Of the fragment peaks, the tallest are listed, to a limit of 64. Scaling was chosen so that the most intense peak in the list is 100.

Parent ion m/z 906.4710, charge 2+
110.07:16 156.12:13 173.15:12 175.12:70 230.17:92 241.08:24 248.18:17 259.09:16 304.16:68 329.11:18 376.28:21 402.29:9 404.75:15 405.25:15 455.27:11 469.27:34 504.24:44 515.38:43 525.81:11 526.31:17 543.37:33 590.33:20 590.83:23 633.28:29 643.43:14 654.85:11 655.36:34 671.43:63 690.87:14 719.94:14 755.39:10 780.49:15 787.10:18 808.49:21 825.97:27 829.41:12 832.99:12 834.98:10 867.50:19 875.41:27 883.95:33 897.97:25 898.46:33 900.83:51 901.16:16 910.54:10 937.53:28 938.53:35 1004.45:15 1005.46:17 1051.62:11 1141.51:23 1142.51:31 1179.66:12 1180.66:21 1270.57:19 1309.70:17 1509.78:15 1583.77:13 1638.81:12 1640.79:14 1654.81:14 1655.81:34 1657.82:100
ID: [TMT6plex]-K[Lactyl]IQHELEEAEER [0.35]; else [TMT6plex]-K[Lactyl]LQHELEEAEER [0.35]
Measured neutral mass: 1810.927 Da
Identified fragments (best match): Imm-H = 110.07, y_1 = 175.12, tag ion = 230.17, y_2 = 304.16, a_1 = 402.29, y_4 = 504.24, a_2 = 515.38, b_6^2 = 525.81, b_2 = 543.37, b_7^2 = 590.33, b_7^2 isotope = 590.83, y_5 = 633.28, a_3 = 643.43, b_8^2 = 654.85, b_3 = 671.43, a_4 = 780.49, b_4 = 808.49, y_7 = 875.41, b_5 = 937.53, y_8 = 1004.45, y_8 isotope = 1005.46, y_9 = 1141.51, y_9 isotope = 1142.51, b_7 = 1179.66

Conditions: Sample species: Mus musculus. Sample conditions: strain: C57BL/6J; material: quadriceps muscle; extract: TiO2 phosphopeptide enrichment (acetyl-lysine flow-through); sex: male; mixed groups: young, aged, aged + Corylin, pooled reference. The proteins underwent trypsin digestion. MS/MS acquired on Orbitrap Fusion Lumos.